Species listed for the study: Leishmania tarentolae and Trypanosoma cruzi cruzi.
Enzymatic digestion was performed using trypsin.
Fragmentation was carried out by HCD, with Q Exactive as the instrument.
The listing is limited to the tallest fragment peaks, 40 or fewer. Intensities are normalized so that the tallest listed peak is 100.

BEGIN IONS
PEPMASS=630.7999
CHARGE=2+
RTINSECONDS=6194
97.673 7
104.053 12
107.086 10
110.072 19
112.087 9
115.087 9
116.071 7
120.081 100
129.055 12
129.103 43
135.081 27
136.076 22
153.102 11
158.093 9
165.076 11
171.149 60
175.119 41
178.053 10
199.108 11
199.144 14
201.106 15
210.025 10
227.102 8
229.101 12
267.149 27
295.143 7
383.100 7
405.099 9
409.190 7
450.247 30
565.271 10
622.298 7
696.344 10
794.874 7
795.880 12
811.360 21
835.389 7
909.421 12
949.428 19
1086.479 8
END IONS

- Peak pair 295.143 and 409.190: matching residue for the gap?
  The separation is 114.047, consistent with asparagine (N) at residue mass 114.043.

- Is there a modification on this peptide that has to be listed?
  No, nothing to report.

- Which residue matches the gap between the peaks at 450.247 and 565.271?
  Between the peaks lies a gap of 115.024, matching aspartate (D), for which the residue mass is 115.027.

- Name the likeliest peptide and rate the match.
  FFNMRDFAGR
Reliability: near certain, 99%

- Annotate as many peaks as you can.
  104.053,imm. M
112.087,imm. R-NH3
120.081,imm. F
158.093,y1-NH3+
175.119,y1+
267.149,a2+
295.143,b2+
409.190,b3+
450.247,y4+
565.271,y5+
622.298,prec-NH3++
811.360,b6+
835.389,y7-NH3+
949.428,y8-NH3+
1086.479,b9+

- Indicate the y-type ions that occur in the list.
  y1, y4 and y5.